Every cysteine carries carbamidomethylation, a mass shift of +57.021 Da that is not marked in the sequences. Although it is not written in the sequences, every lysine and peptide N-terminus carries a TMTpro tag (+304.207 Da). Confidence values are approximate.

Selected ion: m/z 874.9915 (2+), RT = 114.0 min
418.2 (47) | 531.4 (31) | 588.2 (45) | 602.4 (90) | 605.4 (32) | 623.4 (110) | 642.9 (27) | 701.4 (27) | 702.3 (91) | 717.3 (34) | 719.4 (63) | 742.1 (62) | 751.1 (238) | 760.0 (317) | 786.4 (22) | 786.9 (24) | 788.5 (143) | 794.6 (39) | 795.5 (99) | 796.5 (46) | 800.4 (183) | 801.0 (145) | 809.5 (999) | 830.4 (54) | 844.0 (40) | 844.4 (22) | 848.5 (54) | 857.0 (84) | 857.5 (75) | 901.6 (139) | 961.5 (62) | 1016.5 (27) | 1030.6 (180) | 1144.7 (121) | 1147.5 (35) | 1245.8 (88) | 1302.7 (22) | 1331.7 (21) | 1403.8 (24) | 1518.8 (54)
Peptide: LLAWLENTGTDVL
Probability: 99%
Elemental formula: C74[13C]7H130N16[15N]2O24 | Mass error: +0.2 ppm | Share of listed intensity explained: 34% | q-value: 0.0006 | Precursor neutral mass: 1747.968 Da | Cleavage: one end was not made by the enzyme | Stretches of unproven order: V12-L13
Identified fragments: 418.2 (b1), 531.4 (b2), 602.4 (b3), 605.4 (y6), 701.4 (y7-H2O), 702.3 (y7-NH3), 719.4 (y7), 788.5 (b4), 830.4 (y8-H2O), 848.5 (y8), 901.6 (b5), 961.5 (y9), 1030.6 (b6), 1144.7 (b7), 1147.5 (y10), 1245.8 (b8), 1302.7 (b9), 1331.7 (y12), 1403.8 (b10), 1518.8 (b11)

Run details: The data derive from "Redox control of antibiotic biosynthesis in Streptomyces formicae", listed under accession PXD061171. The sample was sourced from Streptomyces formicae. Sample details: material: whole-cell biomass; medium: SFM agar; time: 5 days growth. Digestion was done with trypsin. Recorded with CID fragmentation (instrument: Orbitrap Eclipse). Fragment tolerance: 0.5 m/z.